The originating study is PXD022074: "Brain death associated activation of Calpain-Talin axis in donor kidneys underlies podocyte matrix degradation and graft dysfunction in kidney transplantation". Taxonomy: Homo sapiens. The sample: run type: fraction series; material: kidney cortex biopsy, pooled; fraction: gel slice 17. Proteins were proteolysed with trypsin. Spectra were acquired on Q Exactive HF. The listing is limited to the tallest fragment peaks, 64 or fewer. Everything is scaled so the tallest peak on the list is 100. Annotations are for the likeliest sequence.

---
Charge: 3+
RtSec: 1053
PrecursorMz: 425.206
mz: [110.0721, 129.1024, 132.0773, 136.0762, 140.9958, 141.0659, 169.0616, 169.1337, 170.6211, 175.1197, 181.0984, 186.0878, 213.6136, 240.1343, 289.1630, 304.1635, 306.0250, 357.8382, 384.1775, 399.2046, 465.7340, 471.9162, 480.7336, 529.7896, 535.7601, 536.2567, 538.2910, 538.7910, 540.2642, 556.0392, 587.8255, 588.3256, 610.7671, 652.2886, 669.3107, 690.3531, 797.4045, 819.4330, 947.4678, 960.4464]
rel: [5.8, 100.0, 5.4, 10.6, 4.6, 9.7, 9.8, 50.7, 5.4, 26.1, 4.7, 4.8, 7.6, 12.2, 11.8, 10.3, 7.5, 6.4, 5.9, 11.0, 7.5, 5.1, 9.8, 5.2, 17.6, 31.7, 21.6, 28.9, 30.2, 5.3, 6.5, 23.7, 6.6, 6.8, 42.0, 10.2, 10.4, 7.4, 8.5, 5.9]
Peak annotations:
* 110.07 = H immonium
* 136.08 = Y immonium
* 169.06 = b2-NH3
* 175.12 = y1
* 186.09 = b2
* 213.61 = y3++
* 289.16 = y2
* 399.20 = y6++
* 480.73 = y7++
* 535.76 = y8-H2O++
* 536.26 = y8-NH3++
* 540.26 = y4
* 652.29 = y5-NH3
* 669.31 = y5
* 797.40 = y6
Sequence: ANQYKENHNR, probability 0.99
Modifications: none; Elemental formula: C52H80N20O18; Bonds covered: 8 of 9; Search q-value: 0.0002; Source protein: COP9 signalosome complex subunit 7b (COPS7B, Q9H9Q2); Taxon: Homo sapiens; Residues whose order the peaks leave open: A1-N2